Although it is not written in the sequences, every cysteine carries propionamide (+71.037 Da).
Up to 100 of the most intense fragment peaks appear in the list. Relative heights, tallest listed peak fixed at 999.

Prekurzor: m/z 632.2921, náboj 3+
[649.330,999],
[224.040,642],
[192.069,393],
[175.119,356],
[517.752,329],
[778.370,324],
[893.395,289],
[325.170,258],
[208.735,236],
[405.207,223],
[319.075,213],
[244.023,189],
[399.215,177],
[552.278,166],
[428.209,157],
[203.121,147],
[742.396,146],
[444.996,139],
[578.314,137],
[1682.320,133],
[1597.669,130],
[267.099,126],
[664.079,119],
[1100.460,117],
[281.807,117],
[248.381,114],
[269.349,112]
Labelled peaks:
175.119  y1 +R
405.207  y3 +TE
552.278  y4 +F
649.330  y5 +P
325.170  y5++
778.370  y6 +E
893.395  y7 +D
742.396  b6
428.209  b7-H2O++
1100.460  b9-NH3
Sequence: QRKAEEMEDEPFTER
Certainty: 99%
Other possibilities: none found
Chemical formula: C78H123N23O30S; Theoretical neutral mass: 1893.8527 Da; Error: +0.9 ppm; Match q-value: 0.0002; Source protein: Thyroid hormone receptor-associated protein 3 (Thrap3, Q569Z6); Organism: Mus musculus; Precursor neutral mass: 1893.854 Da

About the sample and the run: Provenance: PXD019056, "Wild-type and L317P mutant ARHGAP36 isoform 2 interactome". The sample was sourced from Mus musculus. The sample: strain: NIH-3T3; material: fibroblast cells; treatment: retroviral transduction of ARHGAP36-LAP; time: 24 hours after transduction; medium: DMEM with 10% calf serum; extract: LAP tandem affinity purification (anti-GFP and S-protein beads), on-bead digest. Proteins were digested with trypsin.